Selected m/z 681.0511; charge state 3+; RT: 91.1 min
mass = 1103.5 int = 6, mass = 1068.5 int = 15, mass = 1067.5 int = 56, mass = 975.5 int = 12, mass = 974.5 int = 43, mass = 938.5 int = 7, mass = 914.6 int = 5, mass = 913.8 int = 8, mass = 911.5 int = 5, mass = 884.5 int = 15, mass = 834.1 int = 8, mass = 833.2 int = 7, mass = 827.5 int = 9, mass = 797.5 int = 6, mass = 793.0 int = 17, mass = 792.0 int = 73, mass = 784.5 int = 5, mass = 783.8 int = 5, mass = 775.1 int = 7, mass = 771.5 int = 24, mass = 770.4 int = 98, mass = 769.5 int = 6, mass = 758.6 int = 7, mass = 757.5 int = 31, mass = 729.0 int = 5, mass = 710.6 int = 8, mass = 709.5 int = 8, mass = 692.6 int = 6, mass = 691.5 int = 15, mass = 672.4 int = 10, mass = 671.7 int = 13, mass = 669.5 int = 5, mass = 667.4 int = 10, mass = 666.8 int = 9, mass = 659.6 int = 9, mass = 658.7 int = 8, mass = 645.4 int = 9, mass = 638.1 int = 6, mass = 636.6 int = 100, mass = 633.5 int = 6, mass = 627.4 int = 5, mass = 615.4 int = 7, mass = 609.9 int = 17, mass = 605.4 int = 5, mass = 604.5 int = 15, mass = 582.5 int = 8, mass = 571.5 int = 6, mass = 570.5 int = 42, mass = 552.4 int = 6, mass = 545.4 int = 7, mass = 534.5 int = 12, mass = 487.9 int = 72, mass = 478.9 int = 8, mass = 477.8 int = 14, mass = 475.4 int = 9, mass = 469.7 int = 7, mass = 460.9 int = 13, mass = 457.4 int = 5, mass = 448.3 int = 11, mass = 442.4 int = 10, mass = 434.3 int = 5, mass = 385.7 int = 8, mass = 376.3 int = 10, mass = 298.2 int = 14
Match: (+229.16)-FAPPQPAEPWS(-18.01)FVK(+229.16) (prob. 0.60)
Measured neutral mass: 2040.131 Da
Explained peaks:
m/z 376.3: y1 +K(+229.16)
m/z 475.4: y2 +V
m/z 691.5: y4 +S(-18.01)F
m/z 974.5: y6 +PW
m/z 487.9: y6(2+)
m/z 1103.5: y7 +E
m/z 552.4: y7(2+)
m/z 636.6: y9(2+) +PA
m/z 797.5: y12(2+) +PPQ
m/z 448.3: b2 +(+229.16)-FA
m/z 545.4: b3 +P
m/z 770.4: b5 +PQ
m/z 385.7: b5(2+)
m/z 938.5: b7 +PA
m/z 1067.5: b8 +E
m/z 534.5: b8(2+)
m/z 457.4: y2-H2O
m/z 627.4: y9-H2O(2+)
m/z 460.9: b7-H2O(2+)
m/z 666.8: b10-H2O(2+)
m/z 775.1: b12-H2O(2+)
m/z 692.6: y4+i
m/z 771.5: b5+i
m/z 975.5: y6+i
m/z 1068.5: b8+i

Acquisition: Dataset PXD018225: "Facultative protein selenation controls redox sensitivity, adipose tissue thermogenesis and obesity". This one is from Mus musculus. Enzyme: trypsin. MS2 spectra: CID, acquired on LTQ Orbitrap Velos. Low-resolution MS/MS; allow 0.5 m/z on fragment masses.